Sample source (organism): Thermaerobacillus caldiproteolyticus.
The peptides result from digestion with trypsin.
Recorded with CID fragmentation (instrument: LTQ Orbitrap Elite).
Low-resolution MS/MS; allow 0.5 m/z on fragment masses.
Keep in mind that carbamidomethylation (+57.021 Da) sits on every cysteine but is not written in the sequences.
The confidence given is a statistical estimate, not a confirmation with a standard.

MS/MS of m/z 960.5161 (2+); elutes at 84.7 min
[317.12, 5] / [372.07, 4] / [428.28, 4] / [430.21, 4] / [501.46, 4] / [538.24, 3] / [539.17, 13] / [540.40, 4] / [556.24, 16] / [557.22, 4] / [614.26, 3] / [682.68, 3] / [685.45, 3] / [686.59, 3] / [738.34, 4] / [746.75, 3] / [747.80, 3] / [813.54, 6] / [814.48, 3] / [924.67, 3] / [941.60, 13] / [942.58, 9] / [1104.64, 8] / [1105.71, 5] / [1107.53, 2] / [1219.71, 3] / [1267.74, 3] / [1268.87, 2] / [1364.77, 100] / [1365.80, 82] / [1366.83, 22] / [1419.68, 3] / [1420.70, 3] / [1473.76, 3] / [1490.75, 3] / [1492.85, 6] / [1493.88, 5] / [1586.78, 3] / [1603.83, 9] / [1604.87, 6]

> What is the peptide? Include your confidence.
LANEQPYYQQALAIAVK (99%)

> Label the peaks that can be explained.
317.12: y3, 428.28: b4, 430.21: y4, 501.46: y5, 538.24: b5-H2O, 539.17: b5-NH3, 556.24: b5, 557.22: b5 13C, 685.45: y7, 813.54: y8, 814.48: y8 13C, 924.67: y9-NH3, 941.60: y9, 942.58: y9 13C, 1104.64: y10, 1105.71: y10 13C, 1107.53: b9, 1267.74: y11, 1268.87: y11 13C, 1364.77: y12, 1365.80: y12 13C, 1419.68: b12, 1420.70: b12 13C, 1473.76: b13-NH3, 1490.75: b13, 1492.85: y13, 1493.88: y13 13C, 1586.78: b14-NH3, 1603.83: b14

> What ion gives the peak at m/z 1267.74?
The annotation at m/z 1267.74 is y11, which stands for the last 11 residues (YYQQALAIAVK), charge 1+.

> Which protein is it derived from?
SIMPL domain-containing protein (HNR31_001967, A0A7V9Z709), residues 139 to 155.

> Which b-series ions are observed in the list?
b4, b5, b9, b12, b13 and b14.